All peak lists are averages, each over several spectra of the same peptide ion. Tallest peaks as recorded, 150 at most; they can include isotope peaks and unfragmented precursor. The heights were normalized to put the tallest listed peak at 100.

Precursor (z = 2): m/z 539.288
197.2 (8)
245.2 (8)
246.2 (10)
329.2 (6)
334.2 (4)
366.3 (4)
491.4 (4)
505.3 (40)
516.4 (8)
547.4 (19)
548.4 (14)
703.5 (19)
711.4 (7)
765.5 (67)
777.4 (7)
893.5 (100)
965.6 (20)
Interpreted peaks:
  505.3 y5
  765.5 y7
  893.5 y9
  245.2 y2-NH3
Hits:
* IAGAFLEGGSR, probable
Mods: none | Intensity explained: 62% | Cleavages seen: 3 of 10

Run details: The sample originates from Zea mays. Peptides were fragmented with HCD. Fragment m/z values are accurate only to about 0.5.